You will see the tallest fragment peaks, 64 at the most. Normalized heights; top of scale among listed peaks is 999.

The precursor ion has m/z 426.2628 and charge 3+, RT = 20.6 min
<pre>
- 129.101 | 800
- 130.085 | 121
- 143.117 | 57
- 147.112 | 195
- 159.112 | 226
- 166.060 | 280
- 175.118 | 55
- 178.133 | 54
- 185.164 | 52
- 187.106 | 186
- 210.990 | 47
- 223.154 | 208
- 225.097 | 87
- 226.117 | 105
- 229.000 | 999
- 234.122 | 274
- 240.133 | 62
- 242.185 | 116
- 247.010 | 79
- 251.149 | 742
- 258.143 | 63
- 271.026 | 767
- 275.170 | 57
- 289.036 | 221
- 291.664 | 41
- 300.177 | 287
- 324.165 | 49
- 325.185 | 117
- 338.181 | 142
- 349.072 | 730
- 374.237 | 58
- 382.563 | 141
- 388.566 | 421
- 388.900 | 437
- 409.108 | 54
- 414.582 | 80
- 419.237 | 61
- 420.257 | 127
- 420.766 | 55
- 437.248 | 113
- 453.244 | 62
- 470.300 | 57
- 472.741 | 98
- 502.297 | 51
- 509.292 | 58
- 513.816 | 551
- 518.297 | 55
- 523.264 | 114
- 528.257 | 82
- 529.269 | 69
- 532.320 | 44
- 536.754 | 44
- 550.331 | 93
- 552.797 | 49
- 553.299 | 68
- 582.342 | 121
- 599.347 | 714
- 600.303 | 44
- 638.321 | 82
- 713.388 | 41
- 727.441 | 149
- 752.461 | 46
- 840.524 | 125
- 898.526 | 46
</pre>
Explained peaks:
y1-H2O+ 129.101
y1-NH3+ 130.085
y1+ 147.112
a2+ 223.154
b2+ 251.149
y2-NH3+ 258.143
y2+ 275.170
y5-NH3++ 291.664
y5++ 300.177
int(HSV) 324.165
int(PQV) 325.185
b3+ 338.181
y3+ 374.237
y10+++ 388.566
y10+++ M+1 388.900
b4-H2O+ 419.237
parent-H2O+++ 420.257
y7++ 420.766
b4+ 437.248
int(PQVQ) 453.244
y8++ 470.300
y4+ 502.297
y9++ 513.816
b5-H2O+ 532.320
b5+ 550.331
y10++ 582.342
y5+ 599.347
y6+ 727.441
y7+ 840.524
Hits:
#1 LHSVLKPQVQK (very strong)
Modifications: none
Formula: C58H101N17O15
Mass error: +0.2 ppm
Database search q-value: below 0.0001
Protein: Synaptojanin-1 (SYNJ1, O43426)
Protein positions: 347-357
Organism: Homo sapiens
Neutral mass: 1275.767 Da
Order not shown by the fragments: none

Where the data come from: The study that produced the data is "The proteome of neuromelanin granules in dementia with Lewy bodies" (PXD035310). The sample was taken from Homo sapiens. Enzyme used for proteolysis: trypsin. Fragmentation by HCD; spectra measured on Orbitrap Fusion Lumos.